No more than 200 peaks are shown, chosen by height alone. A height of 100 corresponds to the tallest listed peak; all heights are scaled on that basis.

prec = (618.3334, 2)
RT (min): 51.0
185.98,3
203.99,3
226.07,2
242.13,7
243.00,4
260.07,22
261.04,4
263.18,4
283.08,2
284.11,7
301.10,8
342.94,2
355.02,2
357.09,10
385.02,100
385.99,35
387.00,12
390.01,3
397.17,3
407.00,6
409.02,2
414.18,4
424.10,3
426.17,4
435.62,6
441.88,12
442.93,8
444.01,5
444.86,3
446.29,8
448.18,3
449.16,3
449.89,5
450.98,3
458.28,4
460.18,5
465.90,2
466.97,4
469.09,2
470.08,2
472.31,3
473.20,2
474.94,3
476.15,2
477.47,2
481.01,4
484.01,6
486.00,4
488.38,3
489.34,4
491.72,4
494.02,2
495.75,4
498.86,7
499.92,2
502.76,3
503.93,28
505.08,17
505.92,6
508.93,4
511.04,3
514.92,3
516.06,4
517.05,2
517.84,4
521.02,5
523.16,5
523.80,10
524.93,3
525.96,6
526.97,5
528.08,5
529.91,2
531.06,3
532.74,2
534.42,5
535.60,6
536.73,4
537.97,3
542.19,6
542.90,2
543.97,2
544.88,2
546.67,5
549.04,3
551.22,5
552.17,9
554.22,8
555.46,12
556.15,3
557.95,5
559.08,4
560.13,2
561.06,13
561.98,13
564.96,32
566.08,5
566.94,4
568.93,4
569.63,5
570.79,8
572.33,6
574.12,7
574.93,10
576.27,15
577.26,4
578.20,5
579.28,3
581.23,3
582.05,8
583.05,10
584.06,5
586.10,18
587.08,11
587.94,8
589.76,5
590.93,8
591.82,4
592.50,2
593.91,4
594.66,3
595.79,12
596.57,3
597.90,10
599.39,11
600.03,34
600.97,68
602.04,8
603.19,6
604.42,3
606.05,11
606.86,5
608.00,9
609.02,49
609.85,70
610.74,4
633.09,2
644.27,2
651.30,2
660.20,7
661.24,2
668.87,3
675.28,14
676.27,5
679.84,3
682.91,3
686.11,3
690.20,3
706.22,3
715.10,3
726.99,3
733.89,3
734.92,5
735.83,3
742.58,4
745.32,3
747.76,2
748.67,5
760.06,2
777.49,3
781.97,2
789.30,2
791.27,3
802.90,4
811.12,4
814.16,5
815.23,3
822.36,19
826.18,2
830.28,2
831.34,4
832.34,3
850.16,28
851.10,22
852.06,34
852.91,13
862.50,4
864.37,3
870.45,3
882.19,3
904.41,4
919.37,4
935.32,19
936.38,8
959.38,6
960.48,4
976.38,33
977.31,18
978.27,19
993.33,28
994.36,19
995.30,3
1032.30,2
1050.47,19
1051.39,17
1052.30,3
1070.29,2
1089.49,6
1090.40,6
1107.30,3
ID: [Carbamidomethyl]-KDLFVSNDLK [fairly high]
Chemical formula: C55H90N14O18 | Monoisotopic mass: 1234.6558 Da | Error: -2.8 ppm | Bonds covered: 7 of 9 | Residues whose order the peaks leave open: S6-D8
Fragment matches: y2 at 260.07; y5 at 576.27; y6 at 675.28; y7 at 822.36; y8 at 935.32; y9 at 1050.47; b2 at 301.10; b3 at 414.18; b8 at 976.38; b9 at 1089.49; y3-18 at 357.09; b2-18 at 283.08; b3-17 at 397.17; b8-17 at 959.38; prec-18^2 at 609.02; y5 M+1 at 577.26; y6 M+1 at 676.27; y8 M+1 at 936.38; b8-17 M+1 at 960.48; b8 M+1 at 977.31

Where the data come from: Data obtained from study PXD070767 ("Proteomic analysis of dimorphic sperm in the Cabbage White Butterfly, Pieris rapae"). Organism of origin: Pieris rapae rapae. The study characterizes the sperm proteome of the Cabbage White butterfly, comparing fertilizing eupyrene sperm with anucleate apyrene sperm. Sperm morphs were separated by panning from wild-caught adult males, pooled three males per biological replicate (six per morph), and analyzed label-free with technical replicates. Experimental condition: health: wild-caught adult male. The peptides come from proteins digested with trypsin. The fragmentation method was CID, and the measurements were made on Orbitrap Fusion Lumos. Fragment m/z values are accurate only to about 0.5.